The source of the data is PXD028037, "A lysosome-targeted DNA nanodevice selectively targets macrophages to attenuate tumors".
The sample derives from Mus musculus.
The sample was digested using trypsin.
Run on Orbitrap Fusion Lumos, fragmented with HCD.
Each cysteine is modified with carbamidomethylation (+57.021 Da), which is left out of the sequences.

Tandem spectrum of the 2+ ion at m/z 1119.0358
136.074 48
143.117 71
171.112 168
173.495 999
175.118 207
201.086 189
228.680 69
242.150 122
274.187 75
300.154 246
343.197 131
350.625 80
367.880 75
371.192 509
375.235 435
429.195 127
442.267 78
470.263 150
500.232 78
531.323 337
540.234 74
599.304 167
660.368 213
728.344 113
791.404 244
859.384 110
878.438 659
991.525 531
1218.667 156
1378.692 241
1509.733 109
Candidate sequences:
* AVAEVEEMCNILSMEGVTVR (secure)
Formula: C92H157N25O33S3
Theoretical neutral mass: 2236.0538 Da
Backbone bonds with an ion: 16 of 19
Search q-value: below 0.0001
Organism: Mus musculus
Residues the ladder does not order: A1-V2, N10-I11, G16-V17
Matched peaks: 143.117 (a2), 171.112 (b2), 175.118 (y1), 201.086 (int(AE)), 242.150 (b3), 274.187 (y2), 300.154 (int(VAE)), 343.197 (a4), 371.192 (b4), 375.235 (y3), 429.195 (int(AEVE)), 442.267 (a5), 470.263 (b5), 531.323 (y5), 599.304 (b6), 660.368 (y6), 728.344 (b7), 791.404 (y7), 859.384 (b8), 878.438 (y8), 991.525 (y9), 1218.667 (y11), 1378.692 (y12), 1509.733 (y13)